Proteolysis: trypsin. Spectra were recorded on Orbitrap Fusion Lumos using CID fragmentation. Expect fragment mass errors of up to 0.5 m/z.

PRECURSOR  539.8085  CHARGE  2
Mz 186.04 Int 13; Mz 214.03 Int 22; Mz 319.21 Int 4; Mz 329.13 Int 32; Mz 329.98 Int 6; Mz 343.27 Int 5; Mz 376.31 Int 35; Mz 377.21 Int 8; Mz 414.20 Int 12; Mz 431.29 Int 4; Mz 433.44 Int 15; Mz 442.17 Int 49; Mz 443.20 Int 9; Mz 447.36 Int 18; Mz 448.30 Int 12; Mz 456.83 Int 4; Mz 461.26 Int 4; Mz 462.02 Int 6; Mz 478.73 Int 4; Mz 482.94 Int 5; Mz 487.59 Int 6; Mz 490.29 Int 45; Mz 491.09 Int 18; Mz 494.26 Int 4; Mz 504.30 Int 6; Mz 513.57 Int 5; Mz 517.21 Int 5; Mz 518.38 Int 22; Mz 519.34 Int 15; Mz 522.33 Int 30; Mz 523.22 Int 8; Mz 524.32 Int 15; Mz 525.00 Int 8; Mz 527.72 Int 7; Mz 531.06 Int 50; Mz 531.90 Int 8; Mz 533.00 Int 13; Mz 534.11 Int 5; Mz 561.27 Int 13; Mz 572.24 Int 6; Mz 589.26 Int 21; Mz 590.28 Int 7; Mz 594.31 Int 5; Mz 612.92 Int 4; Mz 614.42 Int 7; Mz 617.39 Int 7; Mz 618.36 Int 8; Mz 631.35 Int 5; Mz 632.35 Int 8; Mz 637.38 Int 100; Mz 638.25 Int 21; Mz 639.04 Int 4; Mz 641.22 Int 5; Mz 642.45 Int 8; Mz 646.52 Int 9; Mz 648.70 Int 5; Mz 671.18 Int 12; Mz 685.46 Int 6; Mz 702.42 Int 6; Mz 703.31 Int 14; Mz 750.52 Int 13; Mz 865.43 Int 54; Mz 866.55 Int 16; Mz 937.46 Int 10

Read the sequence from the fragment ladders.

Precursor m/z = 539.8085, charge = 2+, neutral mass = 1077.602 Da.

Here is the y series, read from the C-terminus and starting from water plus a proton (19.018):
y1 376.31: +357.29 = K(+229.16)
y2 490.29: +113.98 = N
y3 637.38: +147.09 = F
y4 750.52: +113.14 = L/I
y5 865.43: +114.91 = D
Step from the final y ion to the whole peptide (MH+): 213.18 = possibly G + R, or N + V

Beginning at a proton (1.007), read the b ions from the N-terminus:
b2 214.03: +213.02 = possibly G + R, or N + V
b3 329.13: +115.10 = D
b4 442.17: +113.04 = L/I
b5 589.26: +147.09 = F
b6 703.31: +114.05 = N
Last b -> MH+ - H2O (whole peptide): 357.29 = K(+229.16)

These steps get as far as <213.02>DLFNK[TMT6plex], leaving the gaps open. L is written for L/I.

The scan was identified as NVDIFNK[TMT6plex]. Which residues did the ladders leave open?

NV weighs 213.111, for the gap of 213.02.
Calculated mass 1077.602 Da; observed 1077.602 Da.

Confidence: 99%
Marked peaks:
376.31,y1
490.29,y2
637.38,y3
750.52,y4
865.43,y5
433.44,y5++
482.94,y6++
214.03,b2
329.13,b3
442.17,b4
589.26,b5
703.31,b6
572.24,b5-NH3
186.04,a2
414.20,a4
561.27,a5
531.06,prec-H2O++
377.21,y1 M+1
443.20,b4 M+1
590.28,b5 M+1
638.25,y3 M+1
866.55,y5 M+1